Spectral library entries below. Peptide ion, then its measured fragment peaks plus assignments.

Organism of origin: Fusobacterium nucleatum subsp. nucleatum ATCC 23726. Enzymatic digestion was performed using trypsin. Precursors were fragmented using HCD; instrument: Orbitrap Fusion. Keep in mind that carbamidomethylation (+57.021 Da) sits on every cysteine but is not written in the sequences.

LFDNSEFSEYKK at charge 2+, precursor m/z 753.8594
129.102 <100> "y1-H2O"
130.086 <18> "y1-NH3"
136.076 <14> "Y immonium"
147.113 <32> "y1"
149.173 <6>
175.119 <9>
184.108 <18>
198.124 <10>
202.083 <8> "NS internal"
209.092 <46>
217.082 <11> "SE internal"
217.097 <6> "FS-H2O internal"
225.135 <6>
226.119 <31>
230.078 <12> "DN internal"
233.165 <86> "a2"
235.108 <8> "FS internal"
243.146 <13>
257.198 <5> "y2-H2O"
260.198 <6>
261.160 <17> "b2"
263.103 <10> "FD internal"
274.188 <10>
275.208 <22> "y2"
292.166 <24> "YK internal"
299.099 <5> "DNS-H2O internal"
317.110 <7> "DNS internal"
317.219 <16>
322.156 <5>
346.141 <10> "SEF-H2O internal"
358.174 <7> "b3-H2O"
364.151 <13> "SEF internal"
376.188 <8> "b3"
377.147 <7> "FDN internal"
380.147 <5> "SEY internal"
395.157 <5>
406.194 <5>
428.142 <7>
430.303 <8>
438.272 <26> "y3"
446.155 <5> "DNSE internal"
487.325 <16>
567.315 <9> "y4"
588.374 <16>
593.223 <5>
654.348 <23> "y5"
689.421 <16>
702.364 <10>
736.354 <5>
801.417 <27> "y6"
836.490 <15>
930.460 <13> "y7"
947.522 <6>
964.550 <7>
1017.491 <22> "y8"
1114.513 <6> "y9-NH3"
1131.534 <16> "y9"
1150.612 <20>
1228.553 <7> "y10-H2O"
1229.542 <9> "y10-NH3"
1246.561 <35> "y10"
1248.587 <12>
1265.639 <32>
1393.630 <6> "y11"
Confidence: high, 99%

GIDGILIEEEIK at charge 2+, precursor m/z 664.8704
120.081 <11>
129.102 <16> "y1-H2O"
130.086 <7> "y1-NH3"
136.076 <12>
143.118 <48> "a2"
147.113 <12> "y1"
160.079 <6>
171.113 <17> "b2"
173.129 <29>
173.455 <11>
175.119 <22>
185.165 <6>
197.129 <14>
199.181 <6>
201.124 <17>
211.181 <10>
215.139 <74>
223.108 <7>
225.124 <11>
227.176 <6>
229.119 <7>
235.108 <7>
239.176 <5>
243.135 <46>
257.161 <11>
258.146 <7> "a3"
259.093 <7>
260.198 <11> "y2"
285.156 <8>
286.140 <15> "b3"
306.160 <18>
312.156 <7>
324.193 <6>
343.162 <13> "b4"
354.204 <6>
356.229 <6>
371.230 <6> "y3-H2O"
372.178 <5> "IEE internal"
384.225 <5>
388.136 <8> "EEE internal"
399.225 <7>
405.229 <8>
410.241 <6>
411.225 <5>
428.252 <9>
438.236 <5> "b5-H2O"
467.261 <6>
495.258 <6>
501.221 <8> "IEEE internal"
504.298 <7>
518.283 <7> "y4"
605.346 <28>
614.305 <6>
647.328 <11> "y5"
704.415 <31>
760.411 <12> "y6"
817.500 <9>
873.495 <19> "y7"
874.513 <21>
920.428 <8>
931.542 <26>
988.564 <100>
1087.632 <32>
1127.540 <8>
Confidence: high, 99%